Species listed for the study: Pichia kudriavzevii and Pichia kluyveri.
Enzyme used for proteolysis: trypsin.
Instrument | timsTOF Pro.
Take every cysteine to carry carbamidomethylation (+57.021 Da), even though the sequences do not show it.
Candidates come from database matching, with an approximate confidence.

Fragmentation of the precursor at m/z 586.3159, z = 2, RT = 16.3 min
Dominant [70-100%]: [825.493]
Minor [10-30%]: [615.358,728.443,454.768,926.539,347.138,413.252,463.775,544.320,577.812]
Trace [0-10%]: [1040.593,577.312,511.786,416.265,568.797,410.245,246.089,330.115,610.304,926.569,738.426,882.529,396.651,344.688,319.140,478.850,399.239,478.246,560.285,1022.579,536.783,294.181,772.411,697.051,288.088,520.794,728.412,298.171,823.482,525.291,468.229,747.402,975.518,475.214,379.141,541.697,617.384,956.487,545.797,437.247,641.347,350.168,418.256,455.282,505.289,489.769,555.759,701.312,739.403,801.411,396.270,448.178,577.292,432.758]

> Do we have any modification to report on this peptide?
No reportable modification.

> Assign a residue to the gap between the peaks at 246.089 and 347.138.
A gap of 101.049 fits threonine (T), residue mass 101.048.

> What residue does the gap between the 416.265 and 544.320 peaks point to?
The gap equals 128.055 and corresponds to glutamine (Q), which has a residue mass of 128.059.

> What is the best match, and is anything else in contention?
MNTPLAQQIR
Probability correct: 99%

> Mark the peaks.
416.265 y3
544.320 y4
615.358 y5
728.443 y6
825.493 y7
413.252 y7 2+
926.539 y8
463.775 y8 2+
1040.593 y9
520.794 y9 2+
246.089 b2
347.138 b3
399.239 y3-NH3
454.768 y8-H2O 2+
1022.579 y9-H2O
511.786 y9-H2O 2+
330.115 b3-NH3
610.304 b6-H2O
319.140 a3
577.312 precursor-H2O 2+
577.812 precursor-NH3 2+

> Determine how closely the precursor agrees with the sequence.
Taking 586.3162 as the calculated m/z, the error equals -0.6 ppm.